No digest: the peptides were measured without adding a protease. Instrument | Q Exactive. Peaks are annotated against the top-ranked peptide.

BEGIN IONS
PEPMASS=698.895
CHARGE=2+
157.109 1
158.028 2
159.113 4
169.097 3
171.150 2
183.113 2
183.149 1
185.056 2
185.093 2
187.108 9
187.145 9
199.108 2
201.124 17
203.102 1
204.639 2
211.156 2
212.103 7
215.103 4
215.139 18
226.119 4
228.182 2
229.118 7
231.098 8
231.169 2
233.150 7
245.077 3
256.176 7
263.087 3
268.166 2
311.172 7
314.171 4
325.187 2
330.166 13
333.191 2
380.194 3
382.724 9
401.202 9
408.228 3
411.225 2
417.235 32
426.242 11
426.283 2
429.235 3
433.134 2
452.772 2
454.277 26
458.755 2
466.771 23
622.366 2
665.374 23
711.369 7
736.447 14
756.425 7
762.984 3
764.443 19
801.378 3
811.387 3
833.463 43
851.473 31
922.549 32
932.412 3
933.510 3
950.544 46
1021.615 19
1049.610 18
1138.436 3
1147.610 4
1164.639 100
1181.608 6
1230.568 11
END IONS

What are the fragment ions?
y(2): 233.150
b(2): 256.176
b(4): 454.277
b(6): 665.374
b(6)²⁺: 333.191
b(7): 764.443
b(7)²⁺: 382.724
b(8): 851.473
b(8)²⁺: 426.242
b(9): 950.544
b(10): 1049.610
b(11): 1164.639
y(2)-H2O: 215.139
y(3)-H2O: 330.166
y(4)-H2O: 429.235
b(8)-H2O: 833.463
b(8)-H2O²⁺: 417.235
b(9)-NH3: 933.510
b(9)-H2O²⁺: 466.771
b(11)-NH3: 1147.610
a(2): 228.182
a(4): 426.283
a(7): 736.447
a(9): 922.549
a(10): 1021.615
VS-CO internal: 159.113
VS-H2O internal: 169.097
VS internal: 187.108
PT internal: 199.108
DL-CO internal: 201.124
PN internal: 212.103
VD internal: 215.103
DL internal: 229.118
PNV internal: 311.172
VVD internal: 314.171
SVVD internal: 401.202

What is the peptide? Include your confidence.
1) RVPTPNVSVVDLT [firm]

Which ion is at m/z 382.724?
Assignment for m/z 382.724: b(7)²⁺, i.e. the first 7 residues (RVPTPNV), charge 2+.

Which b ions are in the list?
b2, b4, b6, b7, b8, b9, b10 and b11.